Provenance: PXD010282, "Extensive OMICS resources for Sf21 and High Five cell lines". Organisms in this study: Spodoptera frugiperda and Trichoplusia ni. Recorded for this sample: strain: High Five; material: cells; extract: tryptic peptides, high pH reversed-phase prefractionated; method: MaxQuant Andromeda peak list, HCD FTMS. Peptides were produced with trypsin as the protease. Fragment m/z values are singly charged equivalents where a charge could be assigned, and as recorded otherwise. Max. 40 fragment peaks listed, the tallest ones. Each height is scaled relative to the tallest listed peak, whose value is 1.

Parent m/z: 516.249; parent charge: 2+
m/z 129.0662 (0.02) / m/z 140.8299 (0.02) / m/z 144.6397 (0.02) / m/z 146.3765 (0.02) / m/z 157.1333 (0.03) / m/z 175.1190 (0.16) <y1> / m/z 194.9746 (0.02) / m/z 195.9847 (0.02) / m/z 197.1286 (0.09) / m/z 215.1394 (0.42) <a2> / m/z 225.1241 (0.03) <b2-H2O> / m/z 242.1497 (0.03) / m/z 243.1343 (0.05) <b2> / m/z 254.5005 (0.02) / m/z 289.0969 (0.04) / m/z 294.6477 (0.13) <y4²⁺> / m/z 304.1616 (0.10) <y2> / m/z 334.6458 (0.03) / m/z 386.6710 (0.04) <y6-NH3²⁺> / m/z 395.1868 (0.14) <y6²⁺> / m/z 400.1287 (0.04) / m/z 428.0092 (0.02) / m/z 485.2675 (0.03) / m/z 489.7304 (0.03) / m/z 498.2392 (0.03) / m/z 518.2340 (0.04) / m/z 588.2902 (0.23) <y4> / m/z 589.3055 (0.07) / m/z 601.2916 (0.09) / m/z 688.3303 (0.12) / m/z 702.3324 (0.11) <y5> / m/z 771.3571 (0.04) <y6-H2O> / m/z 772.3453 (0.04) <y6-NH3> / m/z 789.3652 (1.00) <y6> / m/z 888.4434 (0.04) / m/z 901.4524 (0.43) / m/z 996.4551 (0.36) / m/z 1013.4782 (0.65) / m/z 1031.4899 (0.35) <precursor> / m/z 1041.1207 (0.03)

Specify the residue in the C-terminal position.
Residue: arginine (R).

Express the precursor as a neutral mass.
Multiplying (m/z − 1.00728) by 2 gives a neutral mass of 1030.483 Da.

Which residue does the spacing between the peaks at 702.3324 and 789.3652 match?
The two peaks differ by 87.0328; this matches serine (S), residue mass 87.0320.

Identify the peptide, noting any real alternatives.
ELSNHFER
ID confidence: 0.99
Also possible: none found

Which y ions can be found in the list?
y1, y2, y4, y5 and y6.

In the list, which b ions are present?
b2.

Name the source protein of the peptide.
E3 ubiquitin-protein ligase (LOC113494342, A0A7E5VJS4, Trichoplusia ni), residues 194 to 201.